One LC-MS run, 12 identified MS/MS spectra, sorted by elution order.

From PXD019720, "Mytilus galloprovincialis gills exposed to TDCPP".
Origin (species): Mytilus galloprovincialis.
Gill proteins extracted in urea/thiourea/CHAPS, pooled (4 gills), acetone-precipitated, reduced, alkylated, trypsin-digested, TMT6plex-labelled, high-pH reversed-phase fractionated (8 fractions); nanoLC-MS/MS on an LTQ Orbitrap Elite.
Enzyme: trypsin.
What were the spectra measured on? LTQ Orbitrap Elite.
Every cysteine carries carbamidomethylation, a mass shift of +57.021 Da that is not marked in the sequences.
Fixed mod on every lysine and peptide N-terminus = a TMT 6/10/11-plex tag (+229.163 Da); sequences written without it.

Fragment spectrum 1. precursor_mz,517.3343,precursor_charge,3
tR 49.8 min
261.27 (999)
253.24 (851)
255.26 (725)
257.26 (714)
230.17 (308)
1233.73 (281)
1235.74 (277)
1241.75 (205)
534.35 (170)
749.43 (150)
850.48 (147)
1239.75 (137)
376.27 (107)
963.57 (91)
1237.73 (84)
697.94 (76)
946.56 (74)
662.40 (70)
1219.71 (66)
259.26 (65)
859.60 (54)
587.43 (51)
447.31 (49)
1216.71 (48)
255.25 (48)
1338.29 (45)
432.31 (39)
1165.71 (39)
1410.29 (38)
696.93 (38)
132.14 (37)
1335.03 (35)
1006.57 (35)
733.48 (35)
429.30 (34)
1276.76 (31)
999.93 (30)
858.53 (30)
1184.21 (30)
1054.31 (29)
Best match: KITSQSAK
Confidence: 90%
Modifications: only the fixed ones
Chemical formula: C60[13C]12H127N14[15N]3O19
Monoisotopic mass: 1548.9808 Da
Share of listed intensity explained: 18%
Ions assigned: [(230.17, "intact tag"), (376.27, "y1"), (429.30, "y2-H2O"), (447.31, "y2"), (534.35, "y3"), (587.43, "b1"), (662.40, "y4"), (749.43, "y5"), (850.48, "y6"), (963.57, "y7")]

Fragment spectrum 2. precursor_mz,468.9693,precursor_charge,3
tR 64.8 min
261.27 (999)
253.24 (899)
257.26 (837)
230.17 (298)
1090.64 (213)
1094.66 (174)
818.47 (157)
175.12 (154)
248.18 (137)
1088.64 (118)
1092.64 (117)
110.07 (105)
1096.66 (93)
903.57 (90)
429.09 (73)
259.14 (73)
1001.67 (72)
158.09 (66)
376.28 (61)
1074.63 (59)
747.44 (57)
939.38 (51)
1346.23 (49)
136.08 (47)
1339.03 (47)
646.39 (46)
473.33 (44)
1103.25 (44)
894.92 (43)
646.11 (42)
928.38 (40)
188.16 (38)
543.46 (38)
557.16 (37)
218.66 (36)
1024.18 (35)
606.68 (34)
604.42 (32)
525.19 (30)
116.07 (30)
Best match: KATGSLLTR
Confidence: 90%
Modifications: only the fixed ones
Chemical formula: C56[13C]8H115N15[15N]2O17
Monoisotopic mass: 1403.8866 Da
Share of listed intensity explained: 17%
Ions assigned: [(158.09, "y1-NH3"), (175.12, "y1"), (230.17, "intact tag"), (259.14, "y2-NH3"), (646.39, "y6"), (747.44, "y7"), (818.47, "y8"), (903.57, "b5")]

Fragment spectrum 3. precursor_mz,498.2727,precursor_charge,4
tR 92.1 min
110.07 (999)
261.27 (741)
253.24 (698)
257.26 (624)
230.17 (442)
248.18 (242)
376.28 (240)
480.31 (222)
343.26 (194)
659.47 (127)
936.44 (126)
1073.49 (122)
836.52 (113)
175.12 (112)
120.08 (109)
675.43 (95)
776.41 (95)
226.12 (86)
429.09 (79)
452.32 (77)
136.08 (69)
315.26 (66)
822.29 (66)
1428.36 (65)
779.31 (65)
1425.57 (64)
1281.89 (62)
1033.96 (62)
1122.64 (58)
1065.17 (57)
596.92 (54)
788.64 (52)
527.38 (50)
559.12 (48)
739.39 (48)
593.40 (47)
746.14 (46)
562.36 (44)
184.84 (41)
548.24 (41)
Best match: LHLPAGVHCTQCVLR
Confidence: 99%
Modifications: only the fixed ones
Chemical formula: C83[13C]4H145N26[15N]O22S2
Monoisotopic mass: 1989.0603 Da
Share of listed intensity explained: 37%
Ions assigned: [(110.07, "Imm-H"), (175.12, "y1"), (226.12, "PAG internal"), (230.17, "intact tag"), (315.26, "a1"), (343.26, "b1"), (452.32, "a2"), (480.31, "b2"), (593.40, "b3"), (776.41, "y6"), (936.44, "y7")]

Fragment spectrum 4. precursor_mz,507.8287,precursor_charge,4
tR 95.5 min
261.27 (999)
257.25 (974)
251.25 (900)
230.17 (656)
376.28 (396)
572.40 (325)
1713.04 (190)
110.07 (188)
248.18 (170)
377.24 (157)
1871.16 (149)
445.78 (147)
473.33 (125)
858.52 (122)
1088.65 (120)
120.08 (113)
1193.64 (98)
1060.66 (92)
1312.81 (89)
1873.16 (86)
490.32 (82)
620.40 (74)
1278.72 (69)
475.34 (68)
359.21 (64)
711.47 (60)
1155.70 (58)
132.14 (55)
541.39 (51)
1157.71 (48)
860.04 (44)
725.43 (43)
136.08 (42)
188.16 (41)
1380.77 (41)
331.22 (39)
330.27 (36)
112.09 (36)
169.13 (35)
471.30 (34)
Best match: EKPQFIVRPVK
Confidence: 99%
Modifications: only the fixed ones
Chemical formula: C87[13C]12H165N20[15N]3O21
Monoisotopic mass: 2027.2864 Da
Share of listed intensity explained: 28%
Ions assigned: [(112.09, "Imm-R-NH3"), (120.08, "Imm-F"), (230.17, "intact tag"), (331.22, "a1"), (359.21, "b1"), (376.28, "y1"), (471.30, "b4²⁺"), (475.34, "y2"), (572.40, "y3"), (711.47, "y4-NH3"), (1060.66, "a5"), (1088.65, "b5")]

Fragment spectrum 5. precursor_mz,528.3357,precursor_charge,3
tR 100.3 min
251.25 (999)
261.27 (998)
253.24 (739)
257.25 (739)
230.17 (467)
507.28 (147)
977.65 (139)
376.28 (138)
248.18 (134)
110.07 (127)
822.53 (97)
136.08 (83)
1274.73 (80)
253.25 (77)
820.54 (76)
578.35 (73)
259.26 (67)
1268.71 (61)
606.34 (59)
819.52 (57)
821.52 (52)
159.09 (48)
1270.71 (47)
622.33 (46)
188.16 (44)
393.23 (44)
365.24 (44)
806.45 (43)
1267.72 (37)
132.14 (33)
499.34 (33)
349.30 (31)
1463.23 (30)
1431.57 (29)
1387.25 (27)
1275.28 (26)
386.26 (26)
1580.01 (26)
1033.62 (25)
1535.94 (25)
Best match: YNVPFKK
Confidence: 90%
Modifications: only the fixed ones
Chemical formula: C68[13C]12H126N13[15N]3O16
Monoisotopic mass: 1581.9851 Da
Share of listed intensity explained: 20%
Ions assigned: [(136.08, "Imm-Y"), (230.17, "intact tag"), (365.24, "a1"), (376.28, "y1"), (393.23, "b1"), (507.28, "b2"), (578.35, "a3"), (606.34, "b3"), (977.65, "y4")]

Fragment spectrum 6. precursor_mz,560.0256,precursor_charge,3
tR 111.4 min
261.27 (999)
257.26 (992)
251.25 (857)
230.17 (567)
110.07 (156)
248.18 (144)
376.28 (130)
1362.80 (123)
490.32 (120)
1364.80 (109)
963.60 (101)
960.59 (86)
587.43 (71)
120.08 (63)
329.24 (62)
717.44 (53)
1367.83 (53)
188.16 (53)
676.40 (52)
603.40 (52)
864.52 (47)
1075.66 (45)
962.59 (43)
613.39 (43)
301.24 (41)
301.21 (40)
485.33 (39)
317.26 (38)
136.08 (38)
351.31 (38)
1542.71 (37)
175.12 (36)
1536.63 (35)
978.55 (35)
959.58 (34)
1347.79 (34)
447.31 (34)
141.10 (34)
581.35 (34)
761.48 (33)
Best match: KINFNLNK
Confidence: 90%
Modifications: only the fixed ones
Chemical formula: C69[13C]12H135N16[15N]3O18
Monoisotopic mass: 1677.0546 Da
Share of listed intensity explained: 20%
Ions assigned: [(120.08, "Imm-F"), (230.17, "intact tag"), (376.28, "y1"), (490.32, "y2"), (587.43, "b1"), (603.40, "y3"), (717.44, "y4"), (864.52, "y5"), (1075.66, "b5")]

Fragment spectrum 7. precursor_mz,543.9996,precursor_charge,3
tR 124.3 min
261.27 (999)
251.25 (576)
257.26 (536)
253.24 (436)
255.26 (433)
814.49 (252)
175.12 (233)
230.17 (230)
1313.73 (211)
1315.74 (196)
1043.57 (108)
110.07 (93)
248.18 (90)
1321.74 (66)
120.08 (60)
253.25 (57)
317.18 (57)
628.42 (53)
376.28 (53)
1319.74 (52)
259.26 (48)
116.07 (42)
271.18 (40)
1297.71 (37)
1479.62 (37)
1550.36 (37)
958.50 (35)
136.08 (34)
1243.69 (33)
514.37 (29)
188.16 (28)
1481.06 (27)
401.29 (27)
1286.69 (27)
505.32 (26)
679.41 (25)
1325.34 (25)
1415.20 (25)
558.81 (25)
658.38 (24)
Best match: KNDWNLLIR
Confidence: 90%
Modifications: only the fixed ones
Chemical formula: C69[13C]8H126N18[15N]2O18
Monoisotopic mass: 1628.9768 Da
Share of listed intensity explained: 18%
Ions assigned: [(175.12, "y1"), (230.17, "intact tag"), (271.18, "y2-NH3"), (401.29, "y3"), (514.37, "y4"), (558.81, "b5²⁺"), (628.42, "y5"), (814.49, "y6"), (1043.57, "y8")]

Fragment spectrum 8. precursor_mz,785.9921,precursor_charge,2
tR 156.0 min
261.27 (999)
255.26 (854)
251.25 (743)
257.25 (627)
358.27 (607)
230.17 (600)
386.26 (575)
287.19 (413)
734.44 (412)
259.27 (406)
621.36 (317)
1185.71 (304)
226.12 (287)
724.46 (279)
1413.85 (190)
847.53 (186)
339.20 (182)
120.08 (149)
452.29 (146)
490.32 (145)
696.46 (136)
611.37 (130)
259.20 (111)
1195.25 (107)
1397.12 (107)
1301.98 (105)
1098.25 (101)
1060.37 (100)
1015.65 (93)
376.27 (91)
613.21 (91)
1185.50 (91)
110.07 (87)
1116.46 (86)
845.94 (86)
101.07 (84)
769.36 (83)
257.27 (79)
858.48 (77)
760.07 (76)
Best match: GVPQLILMNK
Confidence: 99%
Modifications: only the fixed ones
Chemical formula: C66[13C]8H129N15[15N]2O17S
Monoisotopic mass: 1569.9682 Da
Share of listed intensity explained: 46%
Ions assigned: [(101.07, "Imm-Q"), (230.17, "intact tag"), (259.20, "a1"), (287.19, "b1"), (339.20, "PQL internal"), (358.27, "a2"), (376.27, "y1"), (386.26, "b2"), (452.29, "PQLI internal"), (490.32, "y2"), (611.37, "b4"), (621.36, "y3"), (696.46, "a5"), (724.46, "b5"), (734.44, "y4"), (847.53, "y5"), (1185.71, "y8")]

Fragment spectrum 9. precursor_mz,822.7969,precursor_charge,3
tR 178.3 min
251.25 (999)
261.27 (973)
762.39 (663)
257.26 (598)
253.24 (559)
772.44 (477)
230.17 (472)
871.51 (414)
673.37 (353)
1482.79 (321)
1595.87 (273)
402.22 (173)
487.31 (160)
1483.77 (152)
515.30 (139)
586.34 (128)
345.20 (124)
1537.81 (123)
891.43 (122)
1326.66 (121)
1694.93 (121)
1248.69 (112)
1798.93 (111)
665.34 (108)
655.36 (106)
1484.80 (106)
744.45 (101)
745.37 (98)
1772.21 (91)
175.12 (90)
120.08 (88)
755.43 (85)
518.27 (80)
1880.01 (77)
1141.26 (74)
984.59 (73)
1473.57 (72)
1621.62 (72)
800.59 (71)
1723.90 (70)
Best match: DGIASVVISFKEPFGTQGR
Confidence: 99%
Modifications: only the fixed ones
Chemical formula: C106[13C]8H182N26[15N]2O32
Monoisotopic mass: 2465.3684 Da
Share of listed intensity explained: 51%
Ions assigned: [(120.08, "Imm-F"), (175.12, "y1"), (230.17, "intact tag"), (345.20, "b1"), (402.22, "b2"), (487.31, "a3"), (515.30, "b3"), (518.27, "y5"), (586.34, "b4"), (655.36, "b5-H2O"), (665.34, "y6"), (673.37, "b5"), (744.45, "a6"), (745.37, "y7-NH3"), (762.39, "y7"), (772.44, "b6"), (871.51, "b7"), (891.43, "y8"), (984.59, "b8"), (1248.69, "y9"), (1482.79, "y11"), (1595.87, "y12")]

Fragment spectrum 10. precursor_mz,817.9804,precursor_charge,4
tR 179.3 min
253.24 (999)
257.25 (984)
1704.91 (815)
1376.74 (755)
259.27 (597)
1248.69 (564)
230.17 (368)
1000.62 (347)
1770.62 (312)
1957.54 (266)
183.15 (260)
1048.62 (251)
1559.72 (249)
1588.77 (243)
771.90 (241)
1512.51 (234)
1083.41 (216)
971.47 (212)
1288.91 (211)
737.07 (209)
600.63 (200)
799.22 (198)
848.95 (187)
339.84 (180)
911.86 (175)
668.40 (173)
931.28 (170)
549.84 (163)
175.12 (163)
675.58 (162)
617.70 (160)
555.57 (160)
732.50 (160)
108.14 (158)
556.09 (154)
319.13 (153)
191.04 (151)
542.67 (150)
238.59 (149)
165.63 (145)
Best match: GKLNELQPLISQLQAENAMLKSR
Confidence: 90%
Modifications: only the fixed ones
Chemical formula: C135[13C]12H253N36[15N]3O41S
Monoisotopic mass: 3267.8946 Da
Share of listed intensity explained: 29%
Ions assigned: [(175.12, "y1"), (230.17, "intact tag"), (732.50, "y4"), (1000.62, "b5"), (1048.62, "y7"), (1248.69, "y9"), (1376.74, "y10"), (1704.91, "y13")]

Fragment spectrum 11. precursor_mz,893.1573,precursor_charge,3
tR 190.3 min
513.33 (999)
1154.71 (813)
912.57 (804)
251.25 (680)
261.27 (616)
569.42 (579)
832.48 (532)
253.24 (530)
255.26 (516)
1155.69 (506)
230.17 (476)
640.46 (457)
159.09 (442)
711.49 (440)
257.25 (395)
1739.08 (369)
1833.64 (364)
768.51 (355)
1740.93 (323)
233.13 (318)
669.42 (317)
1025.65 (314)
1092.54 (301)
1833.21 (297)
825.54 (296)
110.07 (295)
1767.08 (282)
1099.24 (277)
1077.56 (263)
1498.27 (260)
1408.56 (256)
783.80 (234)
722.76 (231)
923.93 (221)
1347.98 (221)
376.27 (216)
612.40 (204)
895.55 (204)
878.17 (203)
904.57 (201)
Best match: ILLAAGGSIEPYWNMYGVHK
Confidence: 99%
Modifications: only the fixed ones
Chemical formula: C120[13C]8H195N27[15N]2O31S
Monoisotopic mass: 2676.4504 Da
Share of listed intensity explained: 45%
Ions assigned: [(110.07, "Imm-H"), (159.09, "Imm-W"), (230.17, "intact tag"), (376.27, "y1"), (513.33, "y2"), (569.42, "b3"), (612.40, "y3"), (640.46, "b4"), (669.42, "y4"), (711.49, "b5"), (768.51, "b6"), (825.54, "b7"), (832.48, "y5"), (912.57, "b8"), (1025.65, "b9"), (1077.56, "y7")]

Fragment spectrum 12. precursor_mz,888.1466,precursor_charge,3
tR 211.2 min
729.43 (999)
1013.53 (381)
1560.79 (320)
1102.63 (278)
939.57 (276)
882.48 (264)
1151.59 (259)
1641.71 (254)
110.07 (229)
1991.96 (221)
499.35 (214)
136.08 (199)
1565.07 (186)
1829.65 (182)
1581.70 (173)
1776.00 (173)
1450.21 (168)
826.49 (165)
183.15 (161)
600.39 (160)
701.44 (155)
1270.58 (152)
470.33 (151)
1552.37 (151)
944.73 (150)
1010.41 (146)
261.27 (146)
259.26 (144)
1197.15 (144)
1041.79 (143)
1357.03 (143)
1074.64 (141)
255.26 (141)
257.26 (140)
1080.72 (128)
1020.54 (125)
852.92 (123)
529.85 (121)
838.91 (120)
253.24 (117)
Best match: GVITEPIYPEAIHMFSVNLFR
Confidence: 90%
Modifications: only the fixed ones
Chemical formula: C122[13C]4H193N28[15N]O32S
Monoisotopic mass: 2661.4192 Da
Share of listed intensity explained: 47%
Ions assigned: [(110.07, "Imm-H"), (136.08, "Imm-Y"), (499.35, "b3"), (600.39, "b4"), (701.44, "a5"), (729.43, "b5"), (826.49, "b6"), (882.48, "y7"), (939.57, "b7"), (1013.53, "y8"), (1074.64, "a8"), (1102.63, "b8"), (1560.79, "y13")]